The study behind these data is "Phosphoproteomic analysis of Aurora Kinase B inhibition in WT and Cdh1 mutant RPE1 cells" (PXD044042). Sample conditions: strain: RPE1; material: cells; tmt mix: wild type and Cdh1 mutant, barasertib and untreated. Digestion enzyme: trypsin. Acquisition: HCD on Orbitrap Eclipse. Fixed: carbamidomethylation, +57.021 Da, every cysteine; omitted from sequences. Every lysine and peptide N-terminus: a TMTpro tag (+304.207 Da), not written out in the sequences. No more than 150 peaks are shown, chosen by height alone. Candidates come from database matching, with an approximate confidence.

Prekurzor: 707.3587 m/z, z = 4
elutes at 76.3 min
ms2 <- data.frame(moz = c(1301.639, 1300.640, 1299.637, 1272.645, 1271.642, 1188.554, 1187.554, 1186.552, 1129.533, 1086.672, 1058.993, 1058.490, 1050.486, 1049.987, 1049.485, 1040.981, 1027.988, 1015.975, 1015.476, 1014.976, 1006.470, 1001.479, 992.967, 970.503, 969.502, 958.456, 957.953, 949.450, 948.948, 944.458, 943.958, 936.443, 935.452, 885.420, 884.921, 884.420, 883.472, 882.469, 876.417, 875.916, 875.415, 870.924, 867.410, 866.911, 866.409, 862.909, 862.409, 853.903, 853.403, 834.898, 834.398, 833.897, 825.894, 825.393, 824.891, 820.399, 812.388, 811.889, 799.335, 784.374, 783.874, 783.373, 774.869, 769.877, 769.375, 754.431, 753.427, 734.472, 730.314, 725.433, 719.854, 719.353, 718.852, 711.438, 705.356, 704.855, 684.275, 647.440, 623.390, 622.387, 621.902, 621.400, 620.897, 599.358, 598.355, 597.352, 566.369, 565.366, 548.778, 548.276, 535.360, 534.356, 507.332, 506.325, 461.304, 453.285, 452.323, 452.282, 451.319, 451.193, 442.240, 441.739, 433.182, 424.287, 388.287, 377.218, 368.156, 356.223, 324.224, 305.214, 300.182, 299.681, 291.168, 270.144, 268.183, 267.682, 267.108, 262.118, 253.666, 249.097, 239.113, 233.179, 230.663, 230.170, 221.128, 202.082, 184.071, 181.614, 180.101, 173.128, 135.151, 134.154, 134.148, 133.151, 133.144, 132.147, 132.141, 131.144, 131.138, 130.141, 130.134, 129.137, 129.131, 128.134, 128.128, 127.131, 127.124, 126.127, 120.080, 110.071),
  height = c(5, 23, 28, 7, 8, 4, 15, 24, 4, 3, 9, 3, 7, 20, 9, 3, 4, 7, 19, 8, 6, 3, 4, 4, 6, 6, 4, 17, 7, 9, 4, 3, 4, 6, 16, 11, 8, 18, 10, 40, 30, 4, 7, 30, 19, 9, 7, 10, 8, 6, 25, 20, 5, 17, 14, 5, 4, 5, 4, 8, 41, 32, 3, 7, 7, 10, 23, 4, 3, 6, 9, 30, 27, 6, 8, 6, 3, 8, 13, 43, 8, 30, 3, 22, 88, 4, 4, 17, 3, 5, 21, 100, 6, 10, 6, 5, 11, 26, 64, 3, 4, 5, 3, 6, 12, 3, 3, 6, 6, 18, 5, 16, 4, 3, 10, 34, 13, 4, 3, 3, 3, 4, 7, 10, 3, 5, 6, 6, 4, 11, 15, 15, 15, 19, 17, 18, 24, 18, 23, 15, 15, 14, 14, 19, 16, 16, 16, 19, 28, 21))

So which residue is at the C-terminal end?
Residue: lysine (K).

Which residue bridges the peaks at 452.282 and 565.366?
Difference 113.084, in line with leucine or isoleucine (L/I) (residue mass 113.084).

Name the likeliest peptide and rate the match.
FLGMESCGIHETTFNSIM(ox)K 99%

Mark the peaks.
110.07 = Imm-H, 120.08 = Imm-F, 126.13 = tag reporter, 127.12 = tag reporter, 127.13 = tag reporter, 128.13 = tag reporter, 128.13 = tag reporter, 129.13 = tag reporter, 129.14 = tag reporter, 130.13 = tag reporter, 130.14 = tag reporter, 131.14 = tag reporter, 131.14 = tag reporter, 132.14 = tag reporter, 132.15 = tag reporter, 133.14 = tag reporter, 133.15 = tag reporter, 134.15 = tag reporter, 134.15 = tag reporter, 135.15 = tag reporter, 184.07 = internal NS-H2O, 202.08 = internal NS, 239.11 = internal HE-CO, 249.10 = internal HE-H2O, 262.12 = internal FN, 267.11 = internal HE, 267.68 = y2-CH4SO²⁺, 268.18 = y2-CH4SO²⁺ iso1, 291.17 = y2-NH3²⁺, 299.68 = y2²⁺, 300.18 = y2²⁺ iso1, 305.21 = intact tag, 324.22 = y3-CH4SO²⁺, 356.22 = y3²⁺, 368.16 = internal HET, 424.29 = a1, 451.32 = y1, 452.28 = b1, 452.32 = y1 iso1, 453.29 = b1 iso1, 534.36 = y2-CH4SO, 535.36 = y2-CH4SO iso1, 565.37 = b2, 566.37 = b2 iso1, 598.36 = y2, 599.36 = y2 iso1, 622.39 = b3, 623.39 = b3 iso1, 647.44 = y3-CH4SO, 711.44 = y3, 718.85 = b10²⁺, 719.35 = b10²⁺ iso1, 719.85 = b10²⁺ iso2, 725.43 = a4, 734.47 = y4-CH4SO, 753.43 = b4, 754.43 = b4 iso1, 783.37 = b11²⁺, 783.87 = b11²⁺ iso1, 784.37 = b11²⁺ iso2, 824.89 = b12-H2O²⁺, 825.39 = b12-H2O²⁺ iso1, 825.89 = b12-H2O²⁺ iso2, 833.90 = b12²⁺, 834.40 = b12²⁺ iso1, 834.90 = b12²⁺ iso2, 875.42 = b13-H2O²⁺, 875.92 = b13-H2O²⁺ iso1, 876.42 = b13-H2O²⁺ iso2, 882.47 = b5, 883.47 = b5 iso1, 884.42 = b13²⁺, 884.92 = b13²⁺ iso1, 885.42 = b13²⁺ iso2, 948.95 = b14-H2O²⁺, 957.95 = b14²⁺, 958.46 = b14²⁺ iso1, 969.50 = b6, 970.50 = b6 iso1, 1006.47 = b15-NH3²⁺, 1014.98 = b15²⁺, 1049.49 = b16-H2O²⁺, 1049.99 = b16-NH3²⁺, 1050.49 = b16-NH3²⁺ iso1, 1058.49 = b16²⁺, 1129.53 = b7, 1186.55 = b8, 1187.55 = b8 iso1, 1188.55 = b8 iso2, 1271.64 = a9, 1272.65 = a9 iso1, 1299.64 = b9, 1300.64 = b9 iso1, 1301.64 = b9 iso2

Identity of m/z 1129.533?
Ion: b7. m/z: 1129.533. Corresponds to the first 7 residues (FLGMESC), charge 1+.

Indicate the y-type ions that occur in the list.
y1, y2 and y3.

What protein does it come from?
Actin, cytoplasmic 2 (ACTG1, P63261), residues 266 to 284; number of other genes with the same peptide: 5.